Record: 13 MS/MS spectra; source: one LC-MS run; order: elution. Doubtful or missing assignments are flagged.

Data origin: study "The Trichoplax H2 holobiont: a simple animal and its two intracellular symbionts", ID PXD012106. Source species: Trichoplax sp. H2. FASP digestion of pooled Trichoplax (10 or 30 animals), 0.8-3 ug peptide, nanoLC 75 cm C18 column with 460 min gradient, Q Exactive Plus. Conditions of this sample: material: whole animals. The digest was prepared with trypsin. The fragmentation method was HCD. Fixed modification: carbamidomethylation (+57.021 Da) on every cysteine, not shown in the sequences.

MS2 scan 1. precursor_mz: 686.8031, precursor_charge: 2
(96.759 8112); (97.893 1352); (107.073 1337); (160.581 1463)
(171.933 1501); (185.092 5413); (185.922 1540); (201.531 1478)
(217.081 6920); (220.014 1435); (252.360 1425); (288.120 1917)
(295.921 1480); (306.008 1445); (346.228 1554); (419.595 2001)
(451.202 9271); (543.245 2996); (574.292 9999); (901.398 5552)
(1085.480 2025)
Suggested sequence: TDAPSPDDPQSSR
Chance of being right: 0.90
Marked peaks:
ion	m/z
y5	574.292
y8 +PDD	901.398
y8++	451.202
y10 +PS	1085.480
y10++	543.245
b2 +TD	217.081
b3 +A	288.120
int. PS	185.092

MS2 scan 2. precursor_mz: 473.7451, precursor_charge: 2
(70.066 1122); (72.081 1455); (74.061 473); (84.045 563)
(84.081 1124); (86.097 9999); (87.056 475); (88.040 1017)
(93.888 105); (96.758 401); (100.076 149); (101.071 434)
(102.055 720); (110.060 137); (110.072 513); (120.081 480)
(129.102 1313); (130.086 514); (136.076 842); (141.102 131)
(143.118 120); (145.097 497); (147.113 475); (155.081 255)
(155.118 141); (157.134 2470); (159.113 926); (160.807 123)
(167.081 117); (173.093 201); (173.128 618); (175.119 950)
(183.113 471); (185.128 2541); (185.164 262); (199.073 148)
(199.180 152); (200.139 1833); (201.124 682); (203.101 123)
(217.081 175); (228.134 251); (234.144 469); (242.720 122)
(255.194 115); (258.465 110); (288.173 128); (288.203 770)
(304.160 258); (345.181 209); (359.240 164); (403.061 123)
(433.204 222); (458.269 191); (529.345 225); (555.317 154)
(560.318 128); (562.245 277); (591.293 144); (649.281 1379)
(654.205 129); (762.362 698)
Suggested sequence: LALSEEER
Chance of being right: 0.99
Marked peaks:
ion	m/z
y1 +R	175.119
y2 +E	304.160
y3 +E	433.204
y4 +E	562.245
y5 +S	649.281
y6 +L	762.362
b2 +LA	185.128
a2	157.134
int. LS-CO	173.128
int. LS-H2O	183.113
int. SE-H2O	199.073
int. LS	201.124
int. SE	217.081
imm E-H2O	84.045
imm L/I	86.097
imm E	102.055

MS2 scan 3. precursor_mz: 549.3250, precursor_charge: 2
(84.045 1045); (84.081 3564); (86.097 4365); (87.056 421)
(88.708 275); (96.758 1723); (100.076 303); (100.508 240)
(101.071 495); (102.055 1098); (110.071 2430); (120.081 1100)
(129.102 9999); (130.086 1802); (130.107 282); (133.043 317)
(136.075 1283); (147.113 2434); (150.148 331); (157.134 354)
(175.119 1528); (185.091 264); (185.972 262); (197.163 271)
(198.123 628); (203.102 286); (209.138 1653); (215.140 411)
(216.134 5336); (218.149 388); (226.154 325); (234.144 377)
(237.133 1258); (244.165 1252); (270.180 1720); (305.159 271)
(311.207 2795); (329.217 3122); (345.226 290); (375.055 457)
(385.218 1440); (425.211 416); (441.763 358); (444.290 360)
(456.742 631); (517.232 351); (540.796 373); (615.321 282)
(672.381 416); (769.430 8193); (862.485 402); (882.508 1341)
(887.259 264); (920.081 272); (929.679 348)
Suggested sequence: SKLPNNVLGR
Chance of being right: 0.99
Marked peaks:
ion	m/z
y1 +R	175.119
y3 +LG	345.226
y4 +V	444.290
y6 +NN	672.381
y7 +P	769.430
y7++	385.218
y8 +L	882.508
y8++	441.763
b2 +SK	216.134
b3 +L	329.217
b2-H2O	198.123
b3-H2O	311.207
int. VLG	270.180
int. PNNV	425.211
imm K-NH3	84.081
imm L/I	86.097
imm N	87.056

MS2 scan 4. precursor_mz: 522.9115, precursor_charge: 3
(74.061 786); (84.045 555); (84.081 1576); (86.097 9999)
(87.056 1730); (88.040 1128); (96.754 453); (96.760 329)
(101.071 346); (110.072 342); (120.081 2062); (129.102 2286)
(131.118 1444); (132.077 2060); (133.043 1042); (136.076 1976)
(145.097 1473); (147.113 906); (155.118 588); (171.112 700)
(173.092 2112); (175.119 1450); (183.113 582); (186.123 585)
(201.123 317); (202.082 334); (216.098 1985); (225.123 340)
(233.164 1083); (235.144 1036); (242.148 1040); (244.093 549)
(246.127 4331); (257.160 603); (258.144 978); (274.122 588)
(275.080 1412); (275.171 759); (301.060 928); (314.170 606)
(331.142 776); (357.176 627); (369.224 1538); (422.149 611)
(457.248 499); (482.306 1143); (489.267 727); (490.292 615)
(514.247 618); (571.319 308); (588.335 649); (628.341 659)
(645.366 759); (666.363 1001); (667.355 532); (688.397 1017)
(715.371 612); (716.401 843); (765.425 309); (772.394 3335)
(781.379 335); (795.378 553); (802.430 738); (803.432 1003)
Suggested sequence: NCFIDDNPTASGKK
Chance of being right: 0.90
Marked peaks:
ion	m/z
y1 +K	147.113
y1++	74.061
y5	490.292
y7 +PT	688.397
b2 +NC	275.080
b3 +F	422.149
y1-H2O	129.102
a1	87.056
int. ASG	216.098
int. PTAS	357.176
imm K-NH3	84.081
imm L/I	86.097
imm D	88.040
imm F	120.081
imm C(cam)	133.043
Likely co-fragmented peptide: CLGSGPGLER (2+), giving y1 175.119, b2 274.122, b3 331.142, y5 571.319, y6 628.341, y7 715.371, y8 772.394

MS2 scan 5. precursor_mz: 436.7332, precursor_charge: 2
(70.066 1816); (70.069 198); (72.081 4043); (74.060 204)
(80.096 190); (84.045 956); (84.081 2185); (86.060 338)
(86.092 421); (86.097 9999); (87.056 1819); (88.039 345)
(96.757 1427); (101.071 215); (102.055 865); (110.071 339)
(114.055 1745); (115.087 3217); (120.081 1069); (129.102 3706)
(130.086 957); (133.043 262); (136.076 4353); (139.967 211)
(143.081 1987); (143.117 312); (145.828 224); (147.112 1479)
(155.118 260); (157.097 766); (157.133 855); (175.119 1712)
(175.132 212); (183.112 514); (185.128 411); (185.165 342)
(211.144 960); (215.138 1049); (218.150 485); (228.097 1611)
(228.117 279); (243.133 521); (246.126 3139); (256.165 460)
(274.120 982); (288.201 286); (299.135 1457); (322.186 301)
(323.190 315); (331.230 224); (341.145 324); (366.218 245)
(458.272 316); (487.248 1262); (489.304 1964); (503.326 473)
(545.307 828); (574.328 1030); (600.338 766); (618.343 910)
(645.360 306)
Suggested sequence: [Acetyl]-ANASQAIR
Chance of being right: 0.98
Marked peaks:
ion	m/z
y1 +R	175.119
y2 +I	288.201
y5 +SQA	574.328
y6 +A	645.360
y6++	323.190
b1 +[Acetyl]-A	114.055
b2 +N	228.097
b3 +A	299.135
a1	86.060
imm Q-NH3	84.045
imm L/I	86.097
imm N	87.056
imm Q	101.071

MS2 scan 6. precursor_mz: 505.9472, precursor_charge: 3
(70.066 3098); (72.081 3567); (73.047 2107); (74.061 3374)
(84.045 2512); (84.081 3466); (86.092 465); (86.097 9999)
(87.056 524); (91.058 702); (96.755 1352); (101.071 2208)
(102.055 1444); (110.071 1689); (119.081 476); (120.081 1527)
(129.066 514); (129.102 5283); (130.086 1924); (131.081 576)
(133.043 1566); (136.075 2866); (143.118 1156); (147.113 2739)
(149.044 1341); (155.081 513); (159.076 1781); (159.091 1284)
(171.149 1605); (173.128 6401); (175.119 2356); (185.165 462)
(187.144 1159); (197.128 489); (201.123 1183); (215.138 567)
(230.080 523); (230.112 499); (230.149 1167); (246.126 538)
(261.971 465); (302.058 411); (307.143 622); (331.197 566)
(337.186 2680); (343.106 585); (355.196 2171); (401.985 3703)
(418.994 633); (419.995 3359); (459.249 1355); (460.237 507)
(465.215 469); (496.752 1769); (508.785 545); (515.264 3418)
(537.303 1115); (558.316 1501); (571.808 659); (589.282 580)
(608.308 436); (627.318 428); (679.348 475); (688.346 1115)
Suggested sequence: EGTIVVTKVEEPSK
Chance of being right: 0.99
Marked peaks:
ion	m/z
y1 +K	147.113
y1++	74.061
y3 +PS	331.197
y4 +E	460.237
y5 +E	589.282
y6 +V	688.346
y8++ +TK	459.249
y9++ +V	508.785
y10++ +V	558.316
y1-H2O	129.102
y1-NH3	130.086
a1	102.055
a2	159.076
imm P	70.066
imm V	72.081
imm E-H2O	84.045
imm K-NH3	84.081
imm L/I	86.097

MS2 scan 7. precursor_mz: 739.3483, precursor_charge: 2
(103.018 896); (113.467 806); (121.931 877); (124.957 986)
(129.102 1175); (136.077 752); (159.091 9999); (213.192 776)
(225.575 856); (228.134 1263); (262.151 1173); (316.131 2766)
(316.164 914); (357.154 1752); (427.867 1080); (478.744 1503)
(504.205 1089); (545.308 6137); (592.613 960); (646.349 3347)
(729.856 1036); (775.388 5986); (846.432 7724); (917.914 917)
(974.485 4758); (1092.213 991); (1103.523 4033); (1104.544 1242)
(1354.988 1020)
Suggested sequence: TSWEQAETPSVSR
Chance of being right: 0.99
Marked peaks:
ion	m/z
y2 +SR	262.151
y5 +PSV	545.308
y6 +T	646.349
y7 +E	775.388
y8 +A	846.432
y9 +Q	974.485
y10 +E	1103.523
b4	504.205
y9-H2O++	478.744
b3-H2O	357.154
imm W	159.091

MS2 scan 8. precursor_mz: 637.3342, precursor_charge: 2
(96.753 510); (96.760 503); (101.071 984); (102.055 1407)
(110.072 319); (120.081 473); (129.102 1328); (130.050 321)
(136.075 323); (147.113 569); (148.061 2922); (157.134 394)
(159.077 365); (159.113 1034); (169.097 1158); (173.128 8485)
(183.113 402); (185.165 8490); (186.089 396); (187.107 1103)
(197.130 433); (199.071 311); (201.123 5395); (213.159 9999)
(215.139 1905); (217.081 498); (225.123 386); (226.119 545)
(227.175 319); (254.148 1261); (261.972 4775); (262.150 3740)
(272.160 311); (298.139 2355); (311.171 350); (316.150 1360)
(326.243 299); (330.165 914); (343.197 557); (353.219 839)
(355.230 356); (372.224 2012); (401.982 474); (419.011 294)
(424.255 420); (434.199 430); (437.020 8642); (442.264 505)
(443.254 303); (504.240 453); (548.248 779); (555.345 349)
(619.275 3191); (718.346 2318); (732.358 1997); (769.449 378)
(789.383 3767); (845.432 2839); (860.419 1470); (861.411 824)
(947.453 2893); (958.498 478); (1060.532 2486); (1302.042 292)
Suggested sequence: VSEILLDDNQK
Chance of being right: 0.99
Marked peaks:
ion	m/z
y1 +K	147.113
y4 +DNQ	504.240
y5 +D	619.275
y6 +L	732.358
y7 +L	845.432
b2 +VS	187.107
b3 +E	316.150
y1-H2O	129.102
b2-H2O	169.097
b3-H2O	298.139
a2	159.113
imm Q	101.071
imm E	102.055
Likely co-fragmented peptide: IVLSAAVANGDSR (2+), giving b2 213.159, y2 262.150, b3 326.243, y4 434.199, b6 555.345, y7 718.346, y8 789.383, y9 860.419, y10 947.453, y11 1060.532

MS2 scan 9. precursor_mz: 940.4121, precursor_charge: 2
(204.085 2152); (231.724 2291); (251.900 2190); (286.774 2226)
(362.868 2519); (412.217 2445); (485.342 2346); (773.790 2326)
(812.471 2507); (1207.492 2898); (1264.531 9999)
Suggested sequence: GATDASIGGDDESEASELR
Chance of being right: 0.60
Marked peaks:
ion	m/z
y11	1207.492
y12 +G	1264.531

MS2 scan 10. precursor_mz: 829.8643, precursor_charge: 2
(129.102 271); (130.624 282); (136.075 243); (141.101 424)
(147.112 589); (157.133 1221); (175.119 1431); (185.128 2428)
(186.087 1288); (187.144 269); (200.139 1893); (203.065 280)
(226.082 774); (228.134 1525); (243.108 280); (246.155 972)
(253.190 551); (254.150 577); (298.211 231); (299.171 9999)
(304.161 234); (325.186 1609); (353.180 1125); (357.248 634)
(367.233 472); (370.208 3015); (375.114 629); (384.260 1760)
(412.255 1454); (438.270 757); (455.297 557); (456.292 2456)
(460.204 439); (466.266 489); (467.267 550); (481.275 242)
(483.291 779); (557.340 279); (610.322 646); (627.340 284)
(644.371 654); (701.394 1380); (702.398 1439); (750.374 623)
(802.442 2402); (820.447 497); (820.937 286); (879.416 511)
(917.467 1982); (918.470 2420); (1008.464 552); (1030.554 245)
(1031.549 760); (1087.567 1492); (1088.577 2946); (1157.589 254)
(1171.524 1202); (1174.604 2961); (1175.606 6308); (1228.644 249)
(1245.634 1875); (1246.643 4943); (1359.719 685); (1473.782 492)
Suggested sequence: SDDGIYEEGFIEER
Chance of being right: 0.90
Marked peaks:
ion	m/z
y1 +R	175.119
y2 +E	304.161
y6	750.374
y7 +E	879.416
y8 +E	1008.464
y9 +Y	1171.524
b2 +SD	203.065
b4 +DG	375.114
imm Y	136.075
Likely co-fragmented peptide: IANLASGLDTGSTPIAR (2+), giving b2 185.128, y2 246.155, b3 299.171, b4 412.255, y4 456.292, b5 483.291, y5 557.340, b7 627.340, y6 644.371, y7 701.394, y8 802.442, y9 917.467, y10 1030.554, y11 1087.567, y12 1174.604, y13 1245.634

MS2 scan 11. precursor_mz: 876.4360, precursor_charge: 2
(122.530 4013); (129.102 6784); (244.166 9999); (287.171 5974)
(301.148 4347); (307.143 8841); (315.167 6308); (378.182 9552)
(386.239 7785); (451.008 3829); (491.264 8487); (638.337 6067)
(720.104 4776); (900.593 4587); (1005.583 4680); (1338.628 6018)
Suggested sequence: VGSGLSEENLQFLACK
Chance of being right: 0.90
Marked peaks:
ion	m/z
y2 +CK	307.143
y3 +A	378.182
y4 +L	491.264
y5 +F	638.337
y11	1338.628
b4	301.148
a2	129.102
int. GSGL	315.167

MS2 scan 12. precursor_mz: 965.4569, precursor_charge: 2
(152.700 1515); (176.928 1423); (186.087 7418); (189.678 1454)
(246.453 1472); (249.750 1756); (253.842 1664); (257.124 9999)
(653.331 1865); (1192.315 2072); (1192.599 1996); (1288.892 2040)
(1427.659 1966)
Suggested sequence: NAAVFNESSLNSFM[Oxidation]GLGR
Chance of being right: 0.60
Marked peaks:
ion	m/z
y13	1427.659
b2 +NA	186.087
b3 +A	257.124

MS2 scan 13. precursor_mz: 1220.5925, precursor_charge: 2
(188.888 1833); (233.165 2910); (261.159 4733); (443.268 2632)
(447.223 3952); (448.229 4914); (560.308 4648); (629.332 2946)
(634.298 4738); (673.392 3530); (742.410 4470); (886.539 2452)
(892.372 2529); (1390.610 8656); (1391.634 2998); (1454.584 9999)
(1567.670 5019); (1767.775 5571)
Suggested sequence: FLADIISILAM[Oxidation]TQDEEGECLR
Chance of being right: 0.90
Marked peaks:
ion	m/z
y3 +CLR	448.229
y5 +GE	634.298
y7 +EE	892.372
y12	1454.584
y13 +L	1567.670
y15 +SI	1767.775
b2 +FL	261.159
b4 +AD	447.223
b5 +I	560.308
b6 +I	673.392
b7-H2O	742.410
a2	233.165